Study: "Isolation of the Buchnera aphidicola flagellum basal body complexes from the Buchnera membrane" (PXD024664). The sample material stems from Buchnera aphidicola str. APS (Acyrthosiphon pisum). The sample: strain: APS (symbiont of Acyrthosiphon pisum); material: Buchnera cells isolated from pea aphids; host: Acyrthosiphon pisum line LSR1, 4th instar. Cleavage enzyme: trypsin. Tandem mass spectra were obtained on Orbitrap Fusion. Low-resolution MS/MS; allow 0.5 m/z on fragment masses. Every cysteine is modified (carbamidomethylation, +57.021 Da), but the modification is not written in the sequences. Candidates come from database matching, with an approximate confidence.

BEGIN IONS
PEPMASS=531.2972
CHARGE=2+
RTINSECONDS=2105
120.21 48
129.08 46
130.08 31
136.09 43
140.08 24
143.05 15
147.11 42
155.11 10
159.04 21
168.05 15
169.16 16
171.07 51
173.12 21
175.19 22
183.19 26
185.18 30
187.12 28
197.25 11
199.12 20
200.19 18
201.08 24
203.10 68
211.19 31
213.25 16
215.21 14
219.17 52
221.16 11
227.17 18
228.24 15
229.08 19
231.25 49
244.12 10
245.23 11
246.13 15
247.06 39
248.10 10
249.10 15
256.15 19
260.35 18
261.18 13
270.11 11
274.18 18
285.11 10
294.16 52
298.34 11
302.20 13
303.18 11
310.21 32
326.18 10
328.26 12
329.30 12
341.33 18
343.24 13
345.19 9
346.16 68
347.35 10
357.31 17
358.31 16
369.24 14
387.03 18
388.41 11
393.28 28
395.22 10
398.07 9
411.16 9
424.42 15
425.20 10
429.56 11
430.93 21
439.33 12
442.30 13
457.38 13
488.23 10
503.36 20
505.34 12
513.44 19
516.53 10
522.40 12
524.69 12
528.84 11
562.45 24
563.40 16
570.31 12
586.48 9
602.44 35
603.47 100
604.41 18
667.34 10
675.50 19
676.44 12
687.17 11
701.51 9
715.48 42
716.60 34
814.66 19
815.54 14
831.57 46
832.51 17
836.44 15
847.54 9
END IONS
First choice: TEDIPIVFK
Match confidence: confident
Elemental formula: C50H80N10O15
Monoisotopic mass: 1060.5805 Da
Intensity explained: 28%
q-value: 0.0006
Source protein: Acetolactate synthase large subunit (ilvI, P57321)
Order not fixed by the main ion series: T1-E2, P5-I6
Peak labels:
120.21 → imm F
129.08 → y1-H2O
147.11 → y1
203.10 → a2
231.25 → b2
294.16 → y2
346.16 → b3
393.28 → y3
522.40 → precursor-H2O^2
603.47 → y5
604.41 → y5 13C
831.57 → y7
832.51 → y7 13C